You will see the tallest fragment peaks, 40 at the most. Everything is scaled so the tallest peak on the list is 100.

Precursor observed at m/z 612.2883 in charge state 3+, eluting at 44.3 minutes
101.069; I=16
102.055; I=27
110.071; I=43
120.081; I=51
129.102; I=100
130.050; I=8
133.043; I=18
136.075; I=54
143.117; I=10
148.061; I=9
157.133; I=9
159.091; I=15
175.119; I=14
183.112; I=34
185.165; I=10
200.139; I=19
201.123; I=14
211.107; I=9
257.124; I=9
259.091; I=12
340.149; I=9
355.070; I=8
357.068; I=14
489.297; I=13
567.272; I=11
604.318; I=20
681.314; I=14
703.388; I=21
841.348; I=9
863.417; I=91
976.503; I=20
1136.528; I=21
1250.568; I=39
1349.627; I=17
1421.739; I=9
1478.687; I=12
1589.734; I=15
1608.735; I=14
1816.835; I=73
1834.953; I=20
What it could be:
- QVEEVNC[Carbamidomethyl]IC[Carbamidomethyl]VDWKR (99%)
Formula: C77H123N23O25S2
Theoretical neutral mass: 1833.8502 Da
Mass error: -3.9 ppm
Intensity explained: 45%
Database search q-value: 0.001
Taxon: Mus musculus
Peak identities: 175.12 y1; 489.30 y3; 604.32 y4; 703.39 y5; 863.42 y6; 976.50 y7; 1136.53 y8; 1250.57 y9; 1349.63 y10; 1478.69 y11; 1589.73 y12-H2O; 211.11 b2-NH3; 340.15 b3-NH3; 567.27 b5-H2O; 681.31 b6-H2O; 841.35 b7-H2O; 200.14 a2; 102.06 Imm-E; 133.04 Imm-C(cam); 159.09 Imm-W

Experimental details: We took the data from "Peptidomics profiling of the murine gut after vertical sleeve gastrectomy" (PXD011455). The sample comes from Mus musculus. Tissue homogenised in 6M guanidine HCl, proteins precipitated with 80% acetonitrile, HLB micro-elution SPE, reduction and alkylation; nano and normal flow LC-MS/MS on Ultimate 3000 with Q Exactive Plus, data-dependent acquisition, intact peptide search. Conditions of this sample: extract: 80% acetonitrile supernatant, HLB solid phase extraction, reduced and alkylated peptides. No protease digestion was performed before the peptides were measured.